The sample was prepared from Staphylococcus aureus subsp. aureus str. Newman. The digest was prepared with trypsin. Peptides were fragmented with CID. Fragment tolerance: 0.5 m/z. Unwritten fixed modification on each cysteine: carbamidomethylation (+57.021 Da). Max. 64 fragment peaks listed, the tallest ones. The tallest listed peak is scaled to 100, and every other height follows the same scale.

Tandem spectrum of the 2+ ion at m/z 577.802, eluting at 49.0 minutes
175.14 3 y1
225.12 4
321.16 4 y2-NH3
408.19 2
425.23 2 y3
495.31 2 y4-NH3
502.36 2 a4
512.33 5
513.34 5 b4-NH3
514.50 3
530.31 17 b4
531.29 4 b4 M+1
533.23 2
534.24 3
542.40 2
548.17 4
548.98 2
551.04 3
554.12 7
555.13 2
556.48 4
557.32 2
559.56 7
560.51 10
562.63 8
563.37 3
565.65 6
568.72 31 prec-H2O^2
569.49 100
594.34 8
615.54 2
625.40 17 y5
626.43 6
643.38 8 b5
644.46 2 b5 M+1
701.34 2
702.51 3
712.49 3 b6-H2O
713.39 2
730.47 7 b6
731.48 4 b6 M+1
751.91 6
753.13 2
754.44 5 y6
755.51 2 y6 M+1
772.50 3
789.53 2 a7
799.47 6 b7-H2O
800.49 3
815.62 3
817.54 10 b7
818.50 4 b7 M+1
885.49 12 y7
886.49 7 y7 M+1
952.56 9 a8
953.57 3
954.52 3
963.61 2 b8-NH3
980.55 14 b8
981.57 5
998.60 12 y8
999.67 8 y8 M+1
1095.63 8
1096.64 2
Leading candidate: RLMEISSYR [secure]
Monoisotopic mass: 1153.5914 Da
Matched intensity: 46%
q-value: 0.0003
Source protein: Small ribosomal subunit protein uS13 (rpsM, A6QJ68)
Residues: 79-87
Organism: Staphylococcus aureus